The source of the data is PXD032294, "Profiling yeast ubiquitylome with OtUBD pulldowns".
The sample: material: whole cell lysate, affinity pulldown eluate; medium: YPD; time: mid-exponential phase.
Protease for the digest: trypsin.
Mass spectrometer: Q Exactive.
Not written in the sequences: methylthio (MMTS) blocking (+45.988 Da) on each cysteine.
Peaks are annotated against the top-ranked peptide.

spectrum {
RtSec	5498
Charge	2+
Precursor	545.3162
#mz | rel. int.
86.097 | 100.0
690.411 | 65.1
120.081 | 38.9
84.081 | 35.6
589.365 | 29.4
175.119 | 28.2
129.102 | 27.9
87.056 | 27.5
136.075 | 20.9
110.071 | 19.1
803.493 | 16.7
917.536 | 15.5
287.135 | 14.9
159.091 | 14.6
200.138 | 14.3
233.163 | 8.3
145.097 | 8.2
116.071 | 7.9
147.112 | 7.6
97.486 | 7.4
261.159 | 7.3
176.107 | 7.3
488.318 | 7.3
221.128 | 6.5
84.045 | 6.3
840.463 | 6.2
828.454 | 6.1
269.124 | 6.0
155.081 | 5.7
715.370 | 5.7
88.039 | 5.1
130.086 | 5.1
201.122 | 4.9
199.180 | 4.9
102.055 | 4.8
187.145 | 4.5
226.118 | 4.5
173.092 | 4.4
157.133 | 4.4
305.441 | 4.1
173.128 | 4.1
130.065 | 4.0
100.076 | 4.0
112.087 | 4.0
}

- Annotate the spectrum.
  86.097 (imm L/I); 87.056 (imm N); 112.087 (imm R-17); 145.097 (a2); 155.081 (b2-18); 173.092 (b2); 173.128 (internal SL-28); 175.119 (y1); 201.122 (internal SL); 269.124 (b3-18); 287.135 (b3); 488.318 (y4); 589.365 (y5); 690.411 (y6); 803.493 (y7); 917.536 (y8)

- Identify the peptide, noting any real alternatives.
  1. ATNLTTSLLR (99%)

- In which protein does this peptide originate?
  Cyclin-dependent kinase inhibitor FAR1 (FAR1, P21268), residues 128 to 137.

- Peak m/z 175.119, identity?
  Ion y1 is the peak at m/z 175.119: the last residue (R), charge 1+.

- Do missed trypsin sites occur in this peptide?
  No missed cleavages.